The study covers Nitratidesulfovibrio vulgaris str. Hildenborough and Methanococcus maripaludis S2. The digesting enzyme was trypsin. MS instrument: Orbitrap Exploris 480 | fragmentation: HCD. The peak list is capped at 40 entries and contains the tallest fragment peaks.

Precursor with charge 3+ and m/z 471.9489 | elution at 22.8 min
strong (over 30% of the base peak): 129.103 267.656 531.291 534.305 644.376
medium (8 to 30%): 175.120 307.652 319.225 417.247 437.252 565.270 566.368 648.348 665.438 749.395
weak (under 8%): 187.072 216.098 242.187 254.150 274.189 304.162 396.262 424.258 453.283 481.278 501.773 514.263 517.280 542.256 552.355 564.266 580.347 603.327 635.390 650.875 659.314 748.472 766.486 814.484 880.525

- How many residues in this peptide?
  13 residues.

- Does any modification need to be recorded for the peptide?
  No.

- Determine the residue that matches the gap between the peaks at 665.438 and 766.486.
  Gap of 101.048 observed, consistent with residue mass 101.048 for threonine (T).

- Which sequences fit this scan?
  IKLGPGVTNPYVR
Posterior probability: 0.99

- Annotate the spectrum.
  y4 534.305
y4 2+ 267.656
y5 648.348
y6 749.395
y3 437.252
y1 175.120
b7 665.438
b6 566.368
y2 274.189
internal-KLGP 396.262
internal-TN 216.098
internal-PGV 254.150
b2 242.187
b9 880.525
b8-H2O 748.472
y9 2+ 501.773
y12 2+ 650.875
b8 766.486
y4-NH3 517.280
Looks chimeric with: EGIINIER, charge 2, m/z 472.27; its peaks: b2 187.072, y2 304.162, y3 417.247, y4 531.291, y5 644.376, y7 814.484